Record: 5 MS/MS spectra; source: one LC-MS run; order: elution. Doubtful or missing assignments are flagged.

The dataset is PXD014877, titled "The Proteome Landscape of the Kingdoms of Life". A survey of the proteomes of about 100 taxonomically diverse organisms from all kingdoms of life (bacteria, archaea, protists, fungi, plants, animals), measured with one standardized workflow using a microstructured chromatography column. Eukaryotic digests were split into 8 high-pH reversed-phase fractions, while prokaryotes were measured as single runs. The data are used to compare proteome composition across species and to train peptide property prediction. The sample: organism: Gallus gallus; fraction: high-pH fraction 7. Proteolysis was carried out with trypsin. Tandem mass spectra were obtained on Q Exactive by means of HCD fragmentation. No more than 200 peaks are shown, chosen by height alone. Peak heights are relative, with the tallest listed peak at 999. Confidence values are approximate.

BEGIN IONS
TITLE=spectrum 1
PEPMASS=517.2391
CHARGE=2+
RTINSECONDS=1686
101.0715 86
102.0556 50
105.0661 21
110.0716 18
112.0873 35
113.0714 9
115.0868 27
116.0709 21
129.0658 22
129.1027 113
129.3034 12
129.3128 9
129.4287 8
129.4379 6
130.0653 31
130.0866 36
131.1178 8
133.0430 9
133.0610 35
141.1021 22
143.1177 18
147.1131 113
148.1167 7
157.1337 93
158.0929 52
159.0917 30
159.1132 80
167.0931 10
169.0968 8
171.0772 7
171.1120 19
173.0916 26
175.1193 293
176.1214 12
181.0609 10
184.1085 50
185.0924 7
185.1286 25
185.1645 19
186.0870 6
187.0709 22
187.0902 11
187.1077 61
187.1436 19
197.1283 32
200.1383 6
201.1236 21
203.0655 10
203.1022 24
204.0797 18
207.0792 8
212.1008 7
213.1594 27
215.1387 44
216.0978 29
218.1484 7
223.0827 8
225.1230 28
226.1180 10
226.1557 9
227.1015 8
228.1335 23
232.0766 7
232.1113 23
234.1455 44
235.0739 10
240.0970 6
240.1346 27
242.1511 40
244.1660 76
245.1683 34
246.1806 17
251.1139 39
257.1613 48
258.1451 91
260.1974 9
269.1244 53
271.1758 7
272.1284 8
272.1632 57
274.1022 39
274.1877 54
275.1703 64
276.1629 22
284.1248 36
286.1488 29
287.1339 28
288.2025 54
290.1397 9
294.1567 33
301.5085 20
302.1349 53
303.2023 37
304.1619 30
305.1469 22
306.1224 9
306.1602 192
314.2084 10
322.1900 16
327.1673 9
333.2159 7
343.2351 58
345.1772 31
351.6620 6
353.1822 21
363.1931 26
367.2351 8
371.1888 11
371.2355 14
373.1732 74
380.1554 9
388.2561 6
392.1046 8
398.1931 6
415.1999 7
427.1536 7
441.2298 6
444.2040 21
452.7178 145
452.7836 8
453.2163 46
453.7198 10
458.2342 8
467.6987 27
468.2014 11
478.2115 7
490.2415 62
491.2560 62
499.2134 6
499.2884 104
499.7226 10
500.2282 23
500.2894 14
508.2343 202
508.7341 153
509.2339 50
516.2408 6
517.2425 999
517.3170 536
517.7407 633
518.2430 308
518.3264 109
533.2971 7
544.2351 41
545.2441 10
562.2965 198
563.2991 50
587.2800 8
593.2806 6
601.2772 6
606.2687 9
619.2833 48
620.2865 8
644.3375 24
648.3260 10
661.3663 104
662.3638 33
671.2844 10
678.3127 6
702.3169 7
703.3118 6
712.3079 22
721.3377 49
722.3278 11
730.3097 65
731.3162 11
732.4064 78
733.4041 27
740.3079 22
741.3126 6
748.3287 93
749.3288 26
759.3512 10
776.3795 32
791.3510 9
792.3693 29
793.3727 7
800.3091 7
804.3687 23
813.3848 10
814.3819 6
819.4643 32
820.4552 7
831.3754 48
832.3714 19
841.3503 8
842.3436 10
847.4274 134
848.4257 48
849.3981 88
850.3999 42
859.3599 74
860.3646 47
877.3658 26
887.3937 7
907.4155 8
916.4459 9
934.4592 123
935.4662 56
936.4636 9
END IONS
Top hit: EREEWER (85%)
Monoisotopic mass: 1032.4625 Da | Share of listed intensity explained: 41%
Fragment annotation: 102.06 = a1, 112.09 = imm R-NH3, 158.09 = y1-NH3, 159.09 = imm W, 175.12 = y1, 176.12 = y1 isotope, 269.12 = b2-NH3, 286.15 = b2, 287.13 = y2-NH3, 304.16 = y2, 444.20 = y6-NH3^2+, 452.72 = y6^2+, 453.22 = y6^2+ isotope, 453.72 = y6^2+ 2nd isotope, 490.24 = y3, 508.23 = p-H2O^2+, 508.73 = p-H2O^2+ isotope, 509.23 = p-H2O^2+ 2nd isotope, 516.24 = a4, 517.24 = p^2+, 517.74 = p^2+ isotope, 518.24 = p^2+ 2nd isotope, 544.24 = b4, 601.28 = y4-H2O, 619.28 = y4, 620.29 = y4 isotope, 702.32 = a5, 712.31 = b5-H2O, 730.31 = b5, 731.32 = b5 isotope, 748.33 = y5, 749.33 = y5 isotope, 841.35 = b6-H2O, 859.36 = b6, 860.36 = b6 isotope, 887.39 = y6-NH3

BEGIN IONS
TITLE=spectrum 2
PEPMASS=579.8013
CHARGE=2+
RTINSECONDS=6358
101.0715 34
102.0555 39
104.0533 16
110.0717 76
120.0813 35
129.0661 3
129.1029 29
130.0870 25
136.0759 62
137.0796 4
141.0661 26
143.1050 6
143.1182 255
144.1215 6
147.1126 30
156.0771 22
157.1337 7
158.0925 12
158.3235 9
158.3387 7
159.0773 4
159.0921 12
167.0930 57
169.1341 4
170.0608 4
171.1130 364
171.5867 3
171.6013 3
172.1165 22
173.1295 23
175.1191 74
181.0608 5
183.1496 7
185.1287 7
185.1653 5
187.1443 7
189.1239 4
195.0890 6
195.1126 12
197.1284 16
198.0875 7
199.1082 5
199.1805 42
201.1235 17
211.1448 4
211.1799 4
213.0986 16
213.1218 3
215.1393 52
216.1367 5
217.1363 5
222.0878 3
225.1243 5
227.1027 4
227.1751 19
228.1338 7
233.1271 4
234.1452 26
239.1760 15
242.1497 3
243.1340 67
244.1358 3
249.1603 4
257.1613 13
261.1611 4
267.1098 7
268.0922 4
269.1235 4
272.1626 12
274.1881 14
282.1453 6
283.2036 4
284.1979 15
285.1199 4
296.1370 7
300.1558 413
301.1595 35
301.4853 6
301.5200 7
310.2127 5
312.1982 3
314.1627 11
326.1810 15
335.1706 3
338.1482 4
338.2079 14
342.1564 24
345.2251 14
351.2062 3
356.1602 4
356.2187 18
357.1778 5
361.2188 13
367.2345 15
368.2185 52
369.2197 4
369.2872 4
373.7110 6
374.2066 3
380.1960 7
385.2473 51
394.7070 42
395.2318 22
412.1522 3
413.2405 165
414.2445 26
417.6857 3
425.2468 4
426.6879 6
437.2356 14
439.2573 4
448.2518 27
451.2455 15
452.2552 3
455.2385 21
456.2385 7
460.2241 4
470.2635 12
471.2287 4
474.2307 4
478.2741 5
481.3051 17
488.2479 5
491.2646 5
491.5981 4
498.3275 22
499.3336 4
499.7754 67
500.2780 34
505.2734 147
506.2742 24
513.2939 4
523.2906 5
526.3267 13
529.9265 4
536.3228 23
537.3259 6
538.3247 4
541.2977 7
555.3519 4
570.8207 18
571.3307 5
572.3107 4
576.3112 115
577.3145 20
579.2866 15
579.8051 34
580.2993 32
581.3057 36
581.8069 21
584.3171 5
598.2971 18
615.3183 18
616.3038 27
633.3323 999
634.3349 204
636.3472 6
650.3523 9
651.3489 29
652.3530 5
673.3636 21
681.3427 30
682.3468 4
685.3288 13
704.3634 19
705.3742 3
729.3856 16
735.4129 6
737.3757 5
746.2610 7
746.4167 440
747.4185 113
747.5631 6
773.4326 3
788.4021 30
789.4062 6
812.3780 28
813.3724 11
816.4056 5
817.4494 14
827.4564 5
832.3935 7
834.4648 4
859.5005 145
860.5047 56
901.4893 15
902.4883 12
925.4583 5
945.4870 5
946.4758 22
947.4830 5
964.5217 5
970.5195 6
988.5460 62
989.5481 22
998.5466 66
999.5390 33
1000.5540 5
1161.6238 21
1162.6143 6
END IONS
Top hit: H(cam)FLPEMLSK (20%) or (cam)-HFLPEMLSK (10%) or (cam)-HFIPEMLSK (10%)
Fragment annotation for the leading candidate: 102.06 = imm E, 104.05 = imm M, 110.07 = imm H, 120.08 = imm F, 129.10 = y1-H2O, 130.09 = y1-NH3, 147.11 = y1, 167.09 = a1, 216.14 = y2-H2O, 234.15 = y2, 314.16 = a2, 342.16 = b2, 437.24 = b3-H2O, 455.24 = b3, 456.24 = b3 isotope, 478.27 = y4, 579.81 = p^2+, 681.34 = b5, 682.35 = b5 isotope, 704.36 = y6, 812.38 = b6, 817.45 = y7, 925.46 = b7, 964.52 = y8

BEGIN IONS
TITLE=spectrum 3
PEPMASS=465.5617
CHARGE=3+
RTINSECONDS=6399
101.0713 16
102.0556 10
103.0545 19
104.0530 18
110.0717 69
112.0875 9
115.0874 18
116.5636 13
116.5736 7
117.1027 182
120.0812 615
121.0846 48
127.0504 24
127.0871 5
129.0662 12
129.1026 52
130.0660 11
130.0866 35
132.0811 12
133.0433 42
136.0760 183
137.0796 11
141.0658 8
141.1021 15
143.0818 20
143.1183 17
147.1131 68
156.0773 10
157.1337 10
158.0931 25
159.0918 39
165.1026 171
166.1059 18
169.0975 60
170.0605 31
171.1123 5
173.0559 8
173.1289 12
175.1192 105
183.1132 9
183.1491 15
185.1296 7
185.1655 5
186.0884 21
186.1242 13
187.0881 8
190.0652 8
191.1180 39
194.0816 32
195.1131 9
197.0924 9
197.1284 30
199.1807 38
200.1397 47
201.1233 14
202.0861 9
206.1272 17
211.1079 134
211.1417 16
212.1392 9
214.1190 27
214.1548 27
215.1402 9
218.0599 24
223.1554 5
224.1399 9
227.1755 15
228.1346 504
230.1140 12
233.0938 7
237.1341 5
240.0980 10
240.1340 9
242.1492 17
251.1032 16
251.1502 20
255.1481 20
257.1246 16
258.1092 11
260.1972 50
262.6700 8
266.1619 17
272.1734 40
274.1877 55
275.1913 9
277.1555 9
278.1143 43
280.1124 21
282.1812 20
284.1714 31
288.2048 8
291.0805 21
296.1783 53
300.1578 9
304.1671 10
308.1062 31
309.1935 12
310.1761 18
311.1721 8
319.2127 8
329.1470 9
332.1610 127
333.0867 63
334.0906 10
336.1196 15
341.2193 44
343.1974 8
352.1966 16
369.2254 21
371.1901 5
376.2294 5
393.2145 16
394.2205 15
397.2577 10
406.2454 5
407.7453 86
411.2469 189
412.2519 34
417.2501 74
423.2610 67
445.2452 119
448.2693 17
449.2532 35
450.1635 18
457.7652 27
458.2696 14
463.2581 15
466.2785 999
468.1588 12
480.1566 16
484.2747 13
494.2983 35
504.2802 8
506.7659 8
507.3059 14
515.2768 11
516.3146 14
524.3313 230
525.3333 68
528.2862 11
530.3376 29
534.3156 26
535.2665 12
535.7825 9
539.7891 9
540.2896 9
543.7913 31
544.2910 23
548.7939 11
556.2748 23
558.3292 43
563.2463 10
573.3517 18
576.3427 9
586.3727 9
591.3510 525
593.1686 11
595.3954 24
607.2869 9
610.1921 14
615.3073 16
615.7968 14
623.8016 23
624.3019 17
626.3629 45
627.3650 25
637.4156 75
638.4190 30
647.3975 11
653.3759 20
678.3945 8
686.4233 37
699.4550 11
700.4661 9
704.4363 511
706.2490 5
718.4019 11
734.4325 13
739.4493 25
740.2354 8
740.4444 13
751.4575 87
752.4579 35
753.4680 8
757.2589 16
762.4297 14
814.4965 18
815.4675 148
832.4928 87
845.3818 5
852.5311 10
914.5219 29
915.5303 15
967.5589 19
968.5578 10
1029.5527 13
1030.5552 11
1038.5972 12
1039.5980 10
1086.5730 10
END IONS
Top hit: FC(cam)GDYNILHVR isolated at M+1 (99%)
Monoisotopic mass: 1392.6609 Da | Share of listed intensity explained: 29% | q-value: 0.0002 | Taxon: Gallus gallus
Fragment annotation: 110.07 = imm H, 112.09 = imm R-NH3, 120.08 = imm F, 121.08 = imm F isotope, 133.04 = imm C(cam), 136.08 = imm Y, 137.08 = imm Y isotope, 158.09 = y1-NH3, 175.12 = y1, 206.13 = y3^2+, 262.67 = y4^2+, 274.19 = y2, 275.19 = y2 isotope, 280.11 = a2, 308.11 = b2, 319.21 = y5^2+, 333.09 = int(C(cam)GD), 334.09 = int(C(cam)GD) isotope, 336.12 = int(GDY), 341.22 = int(NIL), 376.23 = y6^2+, 411.25 = y3, 412.25 = y3 isotope, 449.25 = y7-NH3^2+, 450.16 = int(GDYN), 457.77 = y7^2+, 458.27 = y7^2+ isotope, 480.16 = b4, 504.28 = int(YNIL), 506.77 = y8-NH3^2+, 507.31 = y4-NH3, 515.28 = y8^2+, 524.33 = y4, 525.33 = y4 isotope, 543.79 = y9^2+, 544.29 = y9^2+ isotope, 623.80 = y10^2+, 624.30 = y10^2+ isotope, 637.42 = y5, 638.42 = y5 isotope, 734.43 = y6-NH3, 740.24 = b6-NH3, 751.46 = y6, 752.46 = y6 isotope, 753.47 = y6 2nd isotope, 757.26 = b6, 914.52 = y7, 915.53 = y7 isotope, 1029.55 = y8, 1030.56 = y8 isotope, 1086.57 = y9

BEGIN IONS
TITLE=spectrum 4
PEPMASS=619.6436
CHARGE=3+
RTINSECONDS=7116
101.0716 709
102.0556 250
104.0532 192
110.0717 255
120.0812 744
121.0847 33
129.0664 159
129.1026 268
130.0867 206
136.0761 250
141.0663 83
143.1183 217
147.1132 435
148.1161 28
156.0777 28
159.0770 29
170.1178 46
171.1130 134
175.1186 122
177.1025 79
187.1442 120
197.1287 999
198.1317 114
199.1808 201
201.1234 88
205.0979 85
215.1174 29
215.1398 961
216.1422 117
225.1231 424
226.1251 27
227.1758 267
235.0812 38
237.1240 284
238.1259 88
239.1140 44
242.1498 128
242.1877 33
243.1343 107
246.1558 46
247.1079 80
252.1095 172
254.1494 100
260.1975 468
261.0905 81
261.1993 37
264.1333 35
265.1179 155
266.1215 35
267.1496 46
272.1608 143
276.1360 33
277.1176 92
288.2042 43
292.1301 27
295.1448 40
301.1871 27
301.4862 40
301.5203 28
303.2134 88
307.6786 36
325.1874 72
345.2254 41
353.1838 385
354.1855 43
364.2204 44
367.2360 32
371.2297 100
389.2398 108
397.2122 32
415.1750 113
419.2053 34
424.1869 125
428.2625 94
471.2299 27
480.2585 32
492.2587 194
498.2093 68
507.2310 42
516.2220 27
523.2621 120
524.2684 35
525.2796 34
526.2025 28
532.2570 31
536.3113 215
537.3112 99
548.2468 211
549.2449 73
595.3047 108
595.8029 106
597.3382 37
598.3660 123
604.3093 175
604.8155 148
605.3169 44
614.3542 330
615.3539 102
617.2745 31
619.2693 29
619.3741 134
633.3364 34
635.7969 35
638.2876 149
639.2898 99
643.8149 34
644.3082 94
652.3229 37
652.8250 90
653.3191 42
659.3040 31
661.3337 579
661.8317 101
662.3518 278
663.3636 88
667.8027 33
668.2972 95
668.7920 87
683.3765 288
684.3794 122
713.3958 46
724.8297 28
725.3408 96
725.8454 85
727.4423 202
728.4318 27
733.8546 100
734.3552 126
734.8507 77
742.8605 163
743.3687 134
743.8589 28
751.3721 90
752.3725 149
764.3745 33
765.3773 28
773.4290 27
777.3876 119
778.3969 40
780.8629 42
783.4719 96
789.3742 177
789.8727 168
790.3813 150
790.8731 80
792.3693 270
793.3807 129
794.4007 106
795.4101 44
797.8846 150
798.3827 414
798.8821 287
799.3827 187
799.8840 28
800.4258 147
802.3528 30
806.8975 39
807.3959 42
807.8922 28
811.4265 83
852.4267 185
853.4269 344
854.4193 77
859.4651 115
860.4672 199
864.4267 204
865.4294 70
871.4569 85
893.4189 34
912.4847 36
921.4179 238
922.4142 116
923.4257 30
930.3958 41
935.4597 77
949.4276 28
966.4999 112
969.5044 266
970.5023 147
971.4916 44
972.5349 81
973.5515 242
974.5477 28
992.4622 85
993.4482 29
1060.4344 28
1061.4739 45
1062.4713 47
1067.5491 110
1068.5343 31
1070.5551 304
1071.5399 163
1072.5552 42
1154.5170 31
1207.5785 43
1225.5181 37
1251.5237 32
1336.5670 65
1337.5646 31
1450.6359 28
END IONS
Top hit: ELQYNHTGTQFFEIK isolated at M+2 (99%)
Monoisotopic mass: 1853.8948 Da | Share of listed intensity explained: 48% | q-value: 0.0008
Fragment annotation: 101.07 = imm Q, 102.06 = a1, 110.07 = imm H, 120.08 = imm F, 121.08 = imm F isotope, 129.10 = y1-H2O, 130.09 = y1-NH3, 136.08 = imm Y, 141.07 = int(TG-H2O), 147.11 = y1, 148.12 = y1 isotope, 159.08 = int(TG), 215.14 = a2, 216.14 = a2 isotope, 225.12 = b2-H2O, 226.13 = b2-H2O isotope, 239.11 = int(HT), 242.15 = int(LQ), 242.19 = y2-H2O, 243.13 = b2, 252.11 = int(NH), 260.20 = y2, 261.20 = y2 isotope, 264.13 = int(QY-CO), 267.15 = int(FF-CO), 276.14 = int(QF), 277.12 = int(FE), 292.13 = int(QY), 295.14 = int(FF), 353.18 = b3-H2O, 354.19 = b3-H2O isotope, 371.23 = y3-H2O, 389.24 = y3, 397.21 = y6-H2O^2+, 415.18 = int(YNH), 424.19 = int(FFE), 516.22 = int(YNHT), 536.31 = y4, 537.31 = y4 isotope, 595.30 = y10-H2O^2+, 595.80 = y10-H2O^2+ isotope, 604.31 = y10^2+, 604.82 = y10^2+ isotope, 605.32 = y10^2+ 2nd isotope, 652.32 = y11-H2O^2+, 652.83 = y11-H2O^2+ isotope, 661.33 = y11^2+, 661.83 = y11^2+ isotope, 683.38 = y5, 684.38 = y5 isotope, 724.83 = b12-H2O^2+, 733.85 = y12-H2O^2+, 734.36 = y12-NH3^2+, 734.85 = y12-NH3^2+ isotope, 742.86 = y12^2+, 743.37 = y12^2+ isotope, 797.88 = y13-H2O^2+, 798.38 = y13-NH3^2+, 798.88 = y13-NH3^2+ isotope, 799.38 = y13-NH3^2+ 2nd isotope, 799.88 = y13-NH3^2+ 3rd isotope, 806.90 = y13^2+, 807.40 = y13^2+ isotope, 807.89 = y13^2+ 2nd isotope, 912.48 = y7, 969.50 = y8, 970.50 = y8 isotope, 1070.56 = y9, 1154.52 = b10-H2O

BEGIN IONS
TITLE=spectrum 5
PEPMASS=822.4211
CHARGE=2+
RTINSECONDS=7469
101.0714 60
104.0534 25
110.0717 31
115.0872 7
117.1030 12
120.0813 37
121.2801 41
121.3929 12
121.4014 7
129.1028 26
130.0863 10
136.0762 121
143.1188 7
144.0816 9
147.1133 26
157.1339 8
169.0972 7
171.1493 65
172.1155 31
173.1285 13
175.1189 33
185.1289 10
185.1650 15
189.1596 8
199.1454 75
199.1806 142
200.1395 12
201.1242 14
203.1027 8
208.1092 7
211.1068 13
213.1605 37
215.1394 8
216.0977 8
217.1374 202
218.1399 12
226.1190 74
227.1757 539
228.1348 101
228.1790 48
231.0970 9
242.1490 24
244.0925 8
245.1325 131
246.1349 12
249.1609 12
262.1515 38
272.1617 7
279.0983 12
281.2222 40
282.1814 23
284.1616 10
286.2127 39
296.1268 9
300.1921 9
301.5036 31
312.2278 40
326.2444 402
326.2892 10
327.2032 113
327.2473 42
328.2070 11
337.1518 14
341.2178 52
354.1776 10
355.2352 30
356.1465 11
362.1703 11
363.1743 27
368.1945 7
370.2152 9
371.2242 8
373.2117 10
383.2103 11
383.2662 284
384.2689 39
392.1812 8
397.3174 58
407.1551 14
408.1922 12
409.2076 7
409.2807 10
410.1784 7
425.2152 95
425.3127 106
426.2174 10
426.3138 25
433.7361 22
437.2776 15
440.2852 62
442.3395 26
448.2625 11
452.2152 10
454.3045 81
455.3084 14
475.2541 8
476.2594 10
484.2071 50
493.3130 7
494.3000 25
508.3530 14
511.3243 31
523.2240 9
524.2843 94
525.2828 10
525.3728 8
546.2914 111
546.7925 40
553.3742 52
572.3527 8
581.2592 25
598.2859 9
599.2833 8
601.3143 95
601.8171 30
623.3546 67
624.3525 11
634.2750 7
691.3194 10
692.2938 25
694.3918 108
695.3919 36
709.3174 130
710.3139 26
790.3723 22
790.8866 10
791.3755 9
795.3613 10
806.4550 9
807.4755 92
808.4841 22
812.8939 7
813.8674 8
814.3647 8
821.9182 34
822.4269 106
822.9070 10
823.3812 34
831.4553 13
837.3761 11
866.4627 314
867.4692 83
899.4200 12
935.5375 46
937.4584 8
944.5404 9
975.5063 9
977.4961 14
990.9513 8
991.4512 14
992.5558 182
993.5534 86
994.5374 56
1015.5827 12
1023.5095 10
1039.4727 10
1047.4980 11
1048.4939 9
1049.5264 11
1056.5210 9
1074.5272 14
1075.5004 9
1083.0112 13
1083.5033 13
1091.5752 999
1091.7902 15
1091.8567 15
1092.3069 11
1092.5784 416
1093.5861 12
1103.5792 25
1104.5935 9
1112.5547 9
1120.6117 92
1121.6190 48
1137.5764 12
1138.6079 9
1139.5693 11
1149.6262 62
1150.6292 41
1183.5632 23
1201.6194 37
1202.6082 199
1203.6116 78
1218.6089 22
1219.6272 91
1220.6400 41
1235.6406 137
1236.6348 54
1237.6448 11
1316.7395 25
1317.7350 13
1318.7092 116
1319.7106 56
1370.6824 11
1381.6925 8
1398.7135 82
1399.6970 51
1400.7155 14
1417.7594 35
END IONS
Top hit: MLYDQGQLAVVYSR isolated at M+1 (99%)
Monoisotopic mass: 1641.8185 Da | Share of listed intensity explained: 26% | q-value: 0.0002 | Taxon: Gallus gallus
Fragment annotation: 101.07 = imm Q, 104.05 = imm M, 136.08 = imm Y, 175.12 = y1, 217.14 = a2, 218.14 = a2 isotope, 245.13 = b2, 246.13 = b2 isotope, 262.15 = y2, 383.27 = int(LAVV), 384.27 = int(LAVV) isotope, 392.18 = int(LYD), 407.16 = int(YDQ), 408.19 = b3, 425.22 = y3, 426.22 = y3 isotope, 523.22 = b4, 524.28 = y4, 525.28 = y4 isotope, 623.35 = y5, 624.35 = y5 isotope, 694.39 = y6, 695.39 = y6 isotope, 807.48 = y7, 808.48 = y7 isotope, 821.92 = p^2+, 822.43 = p^2+ isotope, 935.54 = y8, 992.56 = y9, 993.55 = y9 isotope, 1103.58 = y10-NH3, 1120.61 = y10, 1121.62 = y10 isotope, 1218.61 = b11, 1235.64 = y11, 1236.63 = y11 isotope, 1237.64 = y11 2nd isotope, 1381.69 = b12, 1398.71 = y12